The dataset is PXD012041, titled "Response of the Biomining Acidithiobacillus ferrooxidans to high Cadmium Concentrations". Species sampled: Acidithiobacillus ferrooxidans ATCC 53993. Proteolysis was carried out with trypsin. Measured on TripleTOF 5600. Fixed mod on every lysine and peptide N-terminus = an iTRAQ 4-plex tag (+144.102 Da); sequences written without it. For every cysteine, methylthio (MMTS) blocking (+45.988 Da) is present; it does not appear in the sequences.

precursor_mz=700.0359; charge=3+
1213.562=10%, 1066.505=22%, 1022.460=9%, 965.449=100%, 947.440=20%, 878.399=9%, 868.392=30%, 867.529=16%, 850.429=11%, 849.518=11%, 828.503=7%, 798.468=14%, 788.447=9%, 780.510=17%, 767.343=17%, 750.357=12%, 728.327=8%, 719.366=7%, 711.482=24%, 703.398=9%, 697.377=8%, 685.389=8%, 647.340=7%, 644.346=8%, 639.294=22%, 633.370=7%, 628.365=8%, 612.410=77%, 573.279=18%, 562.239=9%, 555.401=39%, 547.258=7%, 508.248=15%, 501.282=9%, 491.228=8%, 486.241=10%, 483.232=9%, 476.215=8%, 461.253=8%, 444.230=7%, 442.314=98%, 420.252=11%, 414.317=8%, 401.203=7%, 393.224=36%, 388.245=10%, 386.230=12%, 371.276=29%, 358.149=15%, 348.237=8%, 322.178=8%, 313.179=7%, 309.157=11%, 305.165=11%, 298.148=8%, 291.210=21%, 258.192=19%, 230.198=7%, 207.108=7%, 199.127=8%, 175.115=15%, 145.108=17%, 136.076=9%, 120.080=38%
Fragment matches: 393.224 -> y3; 508.248 -> y4; 639.294 -> y5; 767.343 -> y6; 868.392 -> y7; 965.449 -> y8; 483.232 -> y8++; 1066.505 -> y9; 1213.562 -> y10; 258.192 -> b1; 371.276 -> b2; 442.314 -> b3; 555.401 -> b4; 612.410 -> b5; 711.482 -> b6; 305.165 -> y2-NH3; 491.228 -> y4-NH3; 947.440 -> y8-H2O; 780.510 -> b7-H2O; 867.529 -> b8-H2O; 230.198 -> a1; 414.317 -> a3; 120.080 -> immonium F; 145.108 -> tag ion
Match: ILAIGVSSFTPTQMDAFR (99%)
Mods: only the fixed ones; Elemental formula: C92[13C]3H152N23[15N]O27S; Precursor error: -9.1 ppm; Protein's organism: Acidithiobacillus ferrooxidans; Order taken from the database: A16-R18